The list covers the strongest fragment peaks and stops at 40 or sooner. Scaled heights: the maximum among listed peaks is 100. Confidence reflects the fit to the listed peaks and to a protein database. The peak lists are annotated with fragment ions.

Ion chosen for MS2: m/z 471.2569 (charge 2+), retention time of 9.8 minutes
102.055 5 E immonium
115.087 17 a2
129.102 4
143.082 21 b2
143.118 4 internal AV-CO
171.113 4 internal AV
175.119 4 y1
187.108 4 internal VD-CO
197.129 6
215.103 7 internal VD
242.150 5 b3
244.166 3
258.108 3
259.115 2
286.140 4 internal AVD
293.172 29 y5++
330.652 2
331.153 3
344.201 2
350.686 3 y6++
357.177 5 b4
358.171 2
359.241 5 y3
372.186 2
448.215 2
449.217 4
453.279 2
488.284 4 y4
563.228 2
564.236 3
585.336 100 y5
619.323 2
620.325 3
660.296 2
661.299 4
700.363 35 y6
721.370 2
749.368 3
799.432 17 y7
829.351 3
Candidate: AAVDPEIAR (0.99)
Precursor error: +1.5 ppm
Share of listed intensity explained: 82%
Bonds covered: 6 of 8
Termini: one end was not made by the enzyme
Order not shown by the fragments: I7-A8

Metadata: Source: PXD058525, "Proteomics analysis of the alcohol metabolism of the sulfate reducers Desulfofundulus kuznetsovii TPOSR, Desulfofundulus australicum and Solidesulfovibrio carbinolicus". Sample conditions: organism: Desulfofundulus kuznetsovii; strain: TPOSR; material: cells; genotype: wild type; treatment: electron donor: lactate (control); dose: 20 mM; time: mid-exponential phase; setting: 55 °C. Enzyme used for proteolysis: trypsin. Recorded with HCD fragmentation (instrument: Orbitrap Exploris 480).